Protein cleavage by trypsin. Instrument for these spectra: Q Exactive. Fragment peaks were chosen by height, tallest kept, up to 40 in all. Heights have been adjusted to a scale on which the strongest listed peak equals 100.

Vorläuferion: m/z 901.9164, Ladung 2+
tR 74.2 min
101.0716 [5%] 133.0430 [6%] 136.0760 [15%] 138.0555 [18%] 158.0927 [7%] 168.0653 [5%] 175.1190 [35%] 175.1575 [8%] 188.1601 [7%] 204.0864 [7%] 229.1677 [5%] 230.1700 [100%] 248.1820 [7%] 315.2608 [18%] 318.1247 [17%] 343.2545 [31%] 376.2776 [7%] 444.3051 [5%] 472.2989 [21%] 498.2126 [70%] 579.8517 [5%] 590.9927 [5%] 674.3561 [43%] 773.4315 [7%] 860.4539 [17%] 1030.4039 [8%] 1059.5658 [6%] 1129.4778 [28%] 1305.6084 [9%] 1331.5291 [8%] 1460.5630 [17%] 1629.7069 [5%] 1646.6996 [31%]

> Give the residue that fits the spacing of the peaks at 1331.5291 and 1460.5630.
They sit 129.0339 apart, and that matches glutamate (E) (residue mass 129.0426).

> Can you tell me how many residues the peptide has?
13 amino acid residues.

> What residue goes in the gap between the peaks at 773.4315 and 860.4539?
A residue mass of 87.0320, that of serine (S), matches the observed gap of 87.0224.

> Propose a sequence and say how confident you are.
* [+229.1629]-LESDVSAQMDYC[+57.0215]R [0.99]

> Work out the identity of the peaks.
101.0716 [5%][immonium Q] 133.0430 [6%][immonium C(cam)] 136.0760 [15%][immonium Y] 138.0555 [18%][?] 158.0927 [7%][y1-NH3] 168.0653 [5%][?] 175.1190 [35%][y1] 175.1575 [8%][?] 188.1601 [7%][?] 204.0864 [7%][?] 229.1677 [5%][?] 230.1700 [100%][intact tag] 248.1820 [7%][?] 315.2608 [18%][a1] 318.1247 [17%][y2-NH3] 343.2545 [31%][b1] 376.2776 [7%][?] 444.3051 [5%][a2] 472.2989 [21%][b2] 498.2126 [70%][y3] 579.8517 [5%][?] 590.9927 [5%][?] 674.3561 [43%][b4] 773.4315 [7%][b5] 860.4539 [17%][b6] 1030.4039 [8%][y8] 1059.5658 [6%][b8] 1129.4778 [28%][y9] 1305.6084 [9%][b10] 1331.5291 [8%][y11] 1460.5630 [17%][y12] 1629.7069 [5%][?] 1646.6996 [31%][?]